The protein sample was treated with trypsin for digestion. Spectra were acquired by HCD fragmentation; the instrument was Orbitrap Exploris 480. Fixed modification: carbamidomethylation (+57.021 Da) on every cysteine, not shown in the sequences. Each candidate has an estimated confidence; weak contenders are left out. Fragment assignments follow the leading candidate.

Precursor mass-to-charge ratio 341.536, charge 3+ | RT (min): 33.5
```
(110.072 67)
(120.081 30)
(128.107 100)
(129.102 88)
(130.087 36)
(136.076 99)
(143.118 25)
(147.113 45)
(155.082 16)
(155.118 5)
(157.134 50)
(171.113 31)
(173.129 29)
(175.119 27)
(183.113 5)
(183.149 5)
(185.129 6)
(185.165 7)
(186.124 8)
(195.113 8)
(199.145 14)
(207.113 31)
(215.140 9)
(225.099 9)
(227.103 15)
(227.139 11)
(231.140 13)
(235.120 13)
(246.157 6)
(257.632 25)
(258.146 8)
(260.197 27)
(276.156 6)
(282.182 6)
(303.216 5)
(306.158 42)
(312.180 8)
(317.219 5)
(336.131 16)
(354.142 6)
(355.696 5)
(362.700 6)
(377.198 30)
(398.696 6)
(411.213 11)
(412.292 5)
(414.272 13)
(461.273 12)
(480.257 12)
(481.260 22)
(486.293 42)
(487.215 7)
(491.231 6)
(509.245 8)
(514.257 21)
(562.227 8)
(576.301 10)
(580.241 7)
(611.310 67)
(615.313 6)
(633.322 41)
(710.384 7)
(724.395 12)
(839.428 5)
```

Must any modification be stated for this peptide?
Modifications to report: none.

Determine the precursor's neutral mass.
1021.586 Da, which is the difference m/z − 1.00728 multiplied by 3.

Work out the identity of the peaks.
175.12,y1 +R
246.16,y2 +A
377.20,y3 +M
514.26,y4 +H
257.63,y4^2+
611.31,y5 +P
306.16,y5^2+
724.40,y6 +L
362.70,y6^2+
412.29,b4
183.11,b2-17
282.18,b3-17
110.07,Imm-H

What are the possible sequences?
KAVLPHMAR (confident)

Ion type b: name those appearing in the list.
b4.